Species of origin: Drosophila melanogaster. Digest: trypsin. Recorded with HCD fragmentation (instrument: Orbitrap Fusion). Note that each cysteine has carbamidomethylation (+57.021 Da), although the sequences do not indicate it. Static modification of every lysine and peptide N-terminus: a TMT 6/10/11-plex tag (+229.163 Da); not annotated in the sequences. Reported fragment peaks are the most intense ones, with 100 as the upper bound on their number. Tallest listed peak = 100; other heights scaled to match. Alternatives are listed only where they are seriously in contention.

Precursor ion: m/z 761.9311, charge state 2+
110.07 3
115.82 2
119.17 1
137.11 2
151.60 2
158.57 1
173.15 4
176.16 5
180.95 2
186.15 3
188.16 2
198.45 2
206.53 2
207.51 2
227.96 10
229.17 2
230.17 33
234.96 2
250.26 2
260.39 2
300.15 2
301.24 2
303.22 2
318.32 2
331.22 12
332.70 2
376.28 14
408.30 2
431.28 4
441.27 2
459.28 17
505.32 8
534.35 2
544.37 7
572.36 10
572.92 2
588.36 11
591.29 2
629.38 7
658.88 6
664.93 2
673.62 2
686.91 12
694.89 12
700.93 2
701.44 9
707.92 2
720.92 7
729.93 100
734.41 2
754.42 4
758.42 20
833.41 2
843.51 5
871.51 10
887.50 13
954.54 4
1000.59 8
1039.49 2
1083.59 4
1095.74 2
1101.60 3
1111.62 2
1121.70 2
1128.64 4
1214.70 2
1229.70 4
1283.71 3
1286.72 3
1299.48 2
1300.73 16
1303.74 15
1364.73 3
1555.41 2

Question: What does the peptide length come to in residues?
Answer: It contains 9 residues.

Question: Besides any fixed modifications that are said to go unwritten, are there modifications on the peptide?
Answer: Yes. Mods: oxidation on M7.

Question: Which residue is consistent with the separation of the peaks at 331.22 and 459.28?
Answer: The gap equals 128.06 and corresponds to glutamine (Q), which has a residue mass of 128.06.

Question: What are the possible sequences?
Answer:
#1 TQLGELM(ox)EK 99%

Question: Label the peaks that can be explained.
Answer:
376.28	y1+
505.32	y2+
331.22	b1+
459.28	b2+
572.36	b3+
629.38	b4+
758.42	b5+
871.51	b6+
588.36	y3-CH4SO+
701.44	y4-CH4SO+
887.50	y6-CH4SO+
1000.59	y7-CH4SO+
1128.64	y8-CH4SO+
441.27	b2-H2O+
954.54	b7-CH4SO+
1083.59	b8-CH4SO+
303.22	a1+
431.28	a2+
544.37	a3+
843.51	a6+
729.93	prec-CH4SO++
300.15	int. LGE
230.17	tag ion

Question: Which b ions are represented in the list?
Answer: b1, b2, b3, b4, b5 and b6.

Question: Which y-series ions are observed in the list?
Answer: y1 and y2.